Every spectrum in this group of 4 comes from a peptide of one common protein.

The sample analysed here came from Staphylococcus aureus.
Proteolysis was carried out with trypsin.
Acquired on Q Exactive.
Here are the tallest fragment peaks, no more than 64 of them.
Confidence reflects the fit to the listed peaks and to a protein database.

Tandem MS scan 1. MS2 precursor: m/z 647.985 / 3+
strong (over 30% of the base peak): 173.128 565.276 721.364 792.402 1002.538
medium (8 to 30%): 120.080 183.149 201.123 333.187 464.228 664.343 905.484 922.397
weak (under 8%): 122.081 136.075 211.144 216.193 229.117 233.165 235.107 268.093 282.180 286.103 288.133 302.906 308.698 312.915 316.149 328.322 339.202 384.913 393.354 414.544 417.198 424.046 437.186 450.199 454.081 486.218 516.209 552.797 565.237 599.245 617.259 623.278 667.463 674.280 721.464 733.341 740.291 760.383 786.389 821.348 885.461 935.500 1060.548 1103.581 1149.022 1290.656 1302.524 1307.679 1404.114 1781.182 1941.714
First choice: SIDTSMGFTPLAGVTMGTR
ID confidence: confident, 99%
Runners-up: none in contention
Identified fragments:
imm(F)	120.08
a2	173.13
int. PL-CO	183.15
b2	201.12
int. PL	211.14
int. ID	229.12
int. PLA	282.18
b3	316.15
y3	333.19
int. PLAG	339.20
b4	417.20
int. MGFT	437.19
y4	464.23
b5-H2O	486.22
y5	565.28
b6-H2O	617.26
y6	664.34
b7-H2O	674.28
y7	721.36
y8	792.40
b8-H2O	821.35
y9	905.48
b9-H2O	922.40
y10	1002.54
y11	1103.58
y13-NH3	1290.66
y13	1307.68

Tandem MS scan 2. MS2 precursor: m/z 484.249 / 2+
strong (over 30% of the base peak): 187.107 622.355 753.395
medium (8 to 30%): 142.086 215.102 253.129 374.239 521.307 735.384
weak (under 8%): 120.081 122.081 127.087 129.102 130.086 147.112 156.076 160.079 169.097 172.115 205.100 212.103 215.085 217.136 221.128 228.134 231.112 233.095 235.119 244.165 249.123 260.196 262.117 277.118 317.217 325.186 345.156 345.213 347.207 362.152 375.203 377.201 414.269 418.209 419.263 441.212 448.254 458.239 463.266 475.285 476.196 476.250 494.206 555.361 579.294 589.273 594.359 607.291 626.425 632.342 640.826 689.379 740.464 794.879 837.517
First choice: DVMTFGGLK
ID confidence: confident, 99%
Runners-up: none in contention
Identified fragments:
imm(F)	120.08
y1-H2O	129.10
y1-NH3	130.09
y1	147.11
a2	187.11
int. MT-CO	205.10
int. MT-H2O	215.09
b2	215.10
int. TF-CO	221.13
int. GGL	228.13
int. TF-H2O	231.11
int. MT	233.10
int. TF	249.12
y2	260.20
int. FGG	262.12
y3	317.22
y4	374.24
int. FGGL	375.20
y7^2+	377.20
y5	521.31
y6	622.36
y7-H2O	735.38
y7	753.40

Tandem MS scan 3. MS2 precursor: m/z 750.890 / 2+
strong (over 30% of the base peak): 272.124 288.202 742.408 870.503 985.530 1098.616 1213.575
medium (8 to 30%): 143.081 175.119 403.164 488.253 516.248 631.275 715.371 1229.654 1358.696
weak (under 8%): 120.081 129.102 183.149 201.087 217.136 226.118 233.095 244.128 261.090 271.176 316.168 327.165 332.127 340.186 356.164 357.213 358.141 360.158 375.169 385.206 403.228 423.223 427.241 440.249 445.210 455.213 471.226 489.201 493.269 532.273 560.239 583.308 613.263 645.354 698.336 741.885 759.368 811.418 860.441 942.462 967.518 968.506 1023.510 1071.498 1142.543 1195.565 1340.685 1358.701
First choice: AAEMLDKPIEDLR
ID confidence: confident, 99%
Runners-up: none in contention
Identified fragments:
b2	143.08
y1	175.12
int. AE	201.09
int. EM-CO	233.10
a3	244.13
int. EM	261.09
y2-NH3	271.18
b3	272.12
y2	288.20
int. AEM	332.13
int. PIE	340.19
int. LDK	357.21
int. MLD	360.16
a4	375.17
b4	403.16
y3	403.23
y7-NH3^2+	427.24
int. AEML	445.21
int. PIED	455.21
a5	488.25
int. EMLD	489.20
y8^2+	493.27
b5	516.25
y4	532.27
b6-H2O	613.26
b6	631.28
y5	645.35
y12^2+	715.37
parent-H2O^2+	741.89
y6	742.41
b7	759.37
y7	870.50
y8-H2O	967.52
y8-NH3	968.51
y8	985.53
y9	1098.62
b11-H2O	1195.57
b11	1213.58
y10	1229.65
y11-H2O	1340.69
y11	1358.70

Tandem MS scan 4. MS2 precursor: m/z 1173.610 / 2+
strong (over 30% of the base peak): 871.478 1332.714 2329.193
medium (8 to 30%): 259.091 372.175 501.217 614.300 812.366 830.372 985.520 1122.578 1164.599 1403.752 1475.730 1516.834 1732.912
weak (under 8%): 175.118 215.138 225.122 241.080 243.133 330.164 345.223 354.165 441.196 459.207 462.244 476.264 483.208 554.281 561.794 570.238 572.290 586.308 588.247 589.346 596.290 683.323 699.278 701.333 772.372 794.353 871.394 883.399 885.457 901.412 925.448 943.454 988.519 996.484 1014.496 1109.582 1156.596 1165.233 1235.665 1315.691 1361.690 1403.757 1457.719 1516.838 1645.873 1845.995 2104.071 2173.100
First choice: EIEELSELAPLHNPANLMGIR
ID confidence: confident, 99%
Runners-up: none in contention
Identified fragments:
y1	175.12
a2	215.14
b2-H2O	225.12
int. EE-H2O	241.08
b2	243.13
int. EE	259.09
int. ELS	330.16
y3	345.22
b3-H2O	354.17
b3	372.18
int. EELS	459.21
int. PLHN	462.24
y4	476.26
b4-H2O	483.21
b4	501.22
y10^2+	561.79
a5	586.31
y5	589.35
b5-H2O	596.29
b5	614.30
b6-H2O	683.32
b6	701.33
b7-H2O	812.37
b7	830.37
y8	871.48
b8-H2O	925.45
b8	943.45
y9	985.52
b9-H2O	996.48
b9	1014.50
y10	1122.58
parent-H2O^2+	1164.60
y11	1235.67
y12-NH3	1315.69
y12	1332.71
b12	1361.69
y13	1403.76
b13-H2O	1457.72
b13	1475.73
y14	1516.84
y15	1645.87
y16	1732.91
y17	1846.00
y19	2104.07

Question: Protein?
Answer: Acetate kinase (ackA, Q931P6).

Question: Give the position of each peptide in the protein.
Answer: EIEELSELAPLHNPANLMGIR (111-131), AAEMLDKPIEDLR (190-202), SIDTSMGFTPLAGVTMGTR (222-240), DVMTFGGLK (392-400).

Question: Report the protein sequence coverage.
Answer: That is 62 of 400 residues, so 16%.